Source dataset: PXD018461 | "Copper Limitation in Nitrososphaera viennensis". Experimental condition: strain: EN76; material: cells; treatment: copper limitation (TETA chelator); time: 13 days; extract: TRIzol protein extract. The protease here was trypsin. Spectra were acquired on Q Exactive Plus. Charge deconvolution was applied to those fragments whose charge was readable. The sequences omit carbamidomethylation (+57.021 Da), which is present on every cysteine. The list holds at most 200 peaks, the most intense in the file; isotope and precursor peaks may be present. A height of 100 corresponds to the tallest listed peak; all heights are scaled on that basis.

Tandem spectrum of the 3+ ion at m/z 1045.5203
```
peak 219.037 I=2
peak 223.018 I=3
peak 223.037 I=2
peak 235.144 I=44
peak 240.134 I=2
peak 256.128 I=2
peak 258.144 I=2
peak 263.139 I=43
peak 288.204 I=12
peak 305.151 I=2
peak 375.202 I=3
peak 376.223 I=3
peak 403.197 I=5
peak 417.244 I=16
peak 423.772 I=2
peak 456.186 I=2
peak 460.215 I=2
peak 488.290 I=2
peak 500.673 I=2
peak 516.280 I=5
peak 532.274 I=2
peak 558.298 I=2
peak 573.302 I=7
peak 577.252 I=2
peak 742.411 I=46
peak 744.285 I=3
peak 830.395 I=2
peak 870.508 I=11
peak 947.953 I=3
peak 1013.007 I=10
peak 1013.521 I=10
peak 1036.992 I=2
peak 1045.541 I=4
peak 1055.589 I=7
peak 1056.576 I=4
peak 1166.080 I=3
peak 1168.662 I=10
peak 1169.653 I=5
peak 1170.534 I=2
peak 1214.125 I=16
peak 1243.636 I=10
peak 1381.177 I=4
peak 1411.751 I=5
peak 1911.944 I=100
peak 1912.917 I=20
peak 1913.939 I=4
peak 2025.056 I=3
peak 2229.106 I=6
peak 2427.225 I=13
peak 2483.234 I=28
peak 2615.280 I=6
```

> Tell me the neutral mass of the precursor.
M = (m/z − 1.00728) × 3 = 3133.539 Da.

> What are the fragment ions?
288.20 (y2), 417.24 (y3), 532.27 (y4), 742.41 (y6), 870.51 (y7), 1055.59 (y9), 1168.66 (y10), 1411.75 (y12), 1911.94 (y17), 2025.06 (y18), 1013.01 (y18^2), 2229.11 (y20), 2427.23 (y22), 1214.13 (y22^2), 2615.28 (y24), 263.14 (b2), 376.22 (b3), 947.95 (y17-NH3^2), 235.14 (a2), 240.13 (internal-IGS-H2O), 256.13 (internal-GPT), 258.14 (internal-IGS), 403.20 (internal-PTGF), 516.28 (internal-PTGFL)

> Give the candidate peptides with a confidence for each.
YVIGSMGPTGFLPSSNDQDLGQKPLDEIR, probability 0.99

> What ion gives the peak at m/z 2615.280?
What appears at m/z 2615.280 is y24, namely the last 24 residues (MGPTGFLPSSNDQDLGQKPLDEIR), charge 1+.

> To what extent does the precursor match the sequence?
The deviation from the calculated m/z of 1045.5203 is 0.0 ppm.